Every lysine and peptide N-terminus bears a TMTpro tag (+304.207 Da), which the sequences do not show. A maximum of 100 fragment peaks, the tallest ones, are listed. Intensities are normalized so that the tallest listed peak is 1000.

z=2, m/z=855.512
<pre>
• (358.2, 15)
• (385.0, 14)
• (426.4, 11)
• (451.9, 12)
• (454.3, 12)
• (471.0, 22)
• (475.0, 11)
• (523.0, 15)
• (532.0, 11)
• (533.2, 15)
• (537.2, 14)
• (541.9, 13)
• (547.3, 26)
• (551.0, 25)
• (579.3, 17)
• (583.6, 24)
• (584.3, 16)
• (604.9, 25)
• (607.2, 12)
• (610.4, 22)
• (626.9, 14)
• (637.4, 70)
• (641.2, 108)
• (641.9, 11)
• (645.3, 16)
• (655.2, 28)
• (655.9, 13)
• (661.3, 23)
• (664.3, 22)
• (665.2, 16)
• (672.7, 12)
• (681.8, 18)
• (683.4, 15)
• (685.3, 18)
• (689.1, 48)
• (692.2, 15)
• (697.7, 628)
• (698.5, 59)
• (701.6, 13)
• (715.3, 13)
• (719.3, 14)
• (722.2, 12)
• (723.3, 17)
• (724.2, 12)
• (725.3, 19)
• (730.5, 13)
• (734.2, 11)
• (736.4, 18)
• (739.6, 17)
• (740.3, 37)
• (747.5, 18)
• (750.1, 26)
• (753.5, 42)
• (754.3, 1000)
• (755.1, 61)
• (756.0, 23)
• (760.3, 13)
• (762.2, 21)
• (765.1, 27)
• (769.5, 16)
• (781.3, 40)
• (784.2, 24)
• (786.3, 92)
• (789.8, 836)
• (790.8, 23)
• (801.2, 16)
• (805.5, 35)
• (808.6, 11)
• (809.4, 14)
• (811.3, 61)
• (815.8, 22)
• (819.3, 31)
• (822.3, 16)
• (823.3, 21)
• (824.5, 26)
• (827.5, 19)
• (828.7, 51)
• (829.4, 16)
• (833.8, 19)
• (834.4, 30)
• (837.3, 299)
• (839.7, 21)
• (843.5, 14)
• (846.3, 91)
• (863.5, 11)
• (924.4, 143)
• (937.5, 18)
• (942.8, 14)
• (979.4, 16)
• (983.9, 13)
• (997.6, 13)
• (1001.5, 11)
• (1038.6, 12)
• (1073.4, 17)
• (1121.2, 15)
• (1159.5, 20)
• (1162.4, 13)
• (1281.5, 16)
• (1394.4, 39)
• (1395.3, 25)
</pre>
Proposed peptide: FVFLINQDLIAL (prob. 90%)
Mods: only the fixed ones; Formula: C77[13C]7H133N15[15N]2O20; Intensity explained: 9%; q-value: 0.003; Source protein: Microspherule protein 1 (MCRS1, Q96EZ8); Location: 440-451; Protein's organism: Homo sapiens; Measured neutral mass: 1709.009 Da
Explained peaks:
- b2, 551.0
- y6-NH3, 655.2
- y7, 786.3
- b4, 811.3
- precursor-H2O 2+, 846.3
- b5, 924.4

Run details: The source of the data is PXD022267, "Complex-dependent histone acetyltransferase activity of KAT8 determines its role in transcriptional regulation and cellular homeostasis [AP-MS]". Sample: Homo sapiens. Sample details: strain: THP-1; material: cells, anti-FLAG immunoprecipitate; treatment: anti-FLAG pull-down; mixed bait: parental, FLAG-KANSL2, FLAG-KANSL3, FLAG-KAT8. The proteins were cleaved with trypsin. For these measurements the instrument was Orbitrap Fusion Lumos and fragmentation was done by CID. The fragment scans are low resolution (about ±0.5 m/z).